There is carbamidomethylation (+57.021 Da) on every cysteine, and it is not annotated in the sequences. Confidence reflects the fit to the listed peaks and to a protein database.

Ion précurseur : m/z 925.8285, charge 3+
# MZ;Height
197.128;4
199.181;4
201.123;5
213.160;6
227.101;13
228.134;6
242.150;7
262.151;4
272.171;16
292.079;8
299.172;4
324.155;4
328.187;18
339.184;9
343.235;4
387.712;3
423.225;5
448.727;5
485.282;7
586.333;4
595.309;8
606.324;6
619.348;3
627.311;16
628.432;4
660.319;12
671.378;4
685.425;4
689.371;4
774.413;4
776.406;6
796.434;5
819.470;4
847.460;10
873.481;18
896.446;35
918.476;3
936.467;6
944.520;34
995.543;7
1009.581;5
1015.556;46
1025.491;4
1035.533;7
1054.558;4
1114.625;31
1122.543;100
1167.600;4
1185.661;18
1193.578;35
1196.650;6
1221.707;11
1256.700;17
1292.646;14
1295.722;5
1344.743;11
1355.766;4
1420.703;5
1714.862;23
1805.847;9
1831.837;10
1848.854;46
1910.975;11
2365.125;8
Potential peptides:
1. AVAPPAPTAAPAVAAVQVAPEPTAPEEPR, 99%
Modified residues: none | Precursor error: +1.2 ppm | Backbone bonds with an ion: 15 of 28 | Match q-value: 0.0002 | Precursor neutral mass: 2774.464 Da
Assigned peaks: y10 1122.543 | b12 1015.556 | y8 896.446 | y11 1193.578 | b11 944.520 | b13 1114.625 | b14 1185.661 | b15 1256.700 | y2 272.171 | y5 627.311 | y12 1292.646 | int. PE 227.101 | b10 847.460 | b3 242.150 | int. VQ 228.134 | y8++ 448.727 | y13 1420.703 | int. PEP 324.155 | int. AVQ 299.172 | b7-H2O 586.333 | a10 819.470 | b16 1355.766 | y9 1025.491

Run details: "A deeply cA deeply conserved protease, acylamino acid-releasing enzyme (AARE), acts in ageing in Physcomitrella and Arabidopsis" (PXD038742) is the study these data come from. The study examines the role of acylamino acid-releasing enzymes (AARE), proteases acting on oxidized proteins, in plant ageing in the moss Physcomitrella and in Arabidopsis. Proteomics here covers immunoprecipitations of Citrine-tagged PpAARE isoforms from Physcomitrella protonema to identify the tagged protein and its interaction partners, including other AARE isoforms. Sample conditions: organism: Physcomitrella patens. Digestion protease: trypsin. Spectrometer: Q Exactive.